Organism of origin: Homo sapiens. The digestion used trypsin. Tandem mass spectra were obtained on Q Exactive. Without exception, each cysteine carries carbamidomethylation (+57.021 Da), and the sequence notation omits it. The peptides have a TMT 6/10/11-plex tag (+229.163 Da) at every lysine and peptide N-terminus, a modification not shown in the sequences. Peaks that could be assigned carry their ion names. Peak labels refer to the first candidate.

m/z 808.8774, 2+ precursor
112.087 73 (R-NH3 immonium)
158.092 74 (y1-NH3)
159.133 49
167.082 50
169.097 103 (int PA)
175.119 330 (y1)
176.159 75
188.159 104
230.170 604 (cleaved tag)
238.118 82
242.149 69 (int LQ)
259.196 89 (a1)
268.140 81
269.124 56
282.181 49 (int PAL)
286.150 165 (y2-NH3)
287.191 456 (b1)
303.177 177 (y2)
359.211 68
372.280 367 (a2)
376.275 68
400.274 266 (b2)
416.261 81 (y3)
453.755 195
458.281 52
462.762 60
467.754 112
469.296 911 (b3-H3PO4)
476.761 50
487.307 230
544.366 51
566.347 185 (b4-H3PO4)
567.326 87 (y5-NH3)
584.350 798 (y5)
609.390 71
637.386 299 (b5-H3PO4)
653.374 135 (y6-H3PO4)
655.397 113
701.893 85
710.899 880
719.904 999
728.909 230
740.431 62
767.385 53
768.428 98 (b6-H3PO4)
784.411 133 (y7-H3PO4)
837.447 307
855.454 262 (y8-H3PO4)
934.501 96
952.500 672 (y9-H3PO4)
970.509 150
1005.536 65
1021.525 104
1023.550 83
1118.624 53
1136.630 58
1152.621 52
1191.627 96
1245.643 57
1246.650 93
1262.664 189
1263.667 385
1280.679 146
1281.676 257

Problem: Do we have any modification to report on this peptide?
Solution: Yes. Mods: phosphorylation on S3 and phosphorylation on S7.

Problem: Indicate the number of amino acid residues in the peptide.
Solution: It contains 12 residues.

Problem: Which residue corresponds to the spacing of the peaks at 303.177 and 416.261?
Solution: The two peaks differ by 113.084; this matches leucine or isoleucine (L/I), residue mass 113.084.

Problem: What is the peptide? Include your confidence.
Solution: GLS(ph)PAMS(ph)PALQR [near certain]

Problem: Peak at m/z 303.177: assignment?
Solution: The annotation at m/z 303.177 is y2, which stands for the last 2 residues (QR), charge 1+.

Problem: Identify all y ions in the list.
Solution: y1, y2, y3 and y5.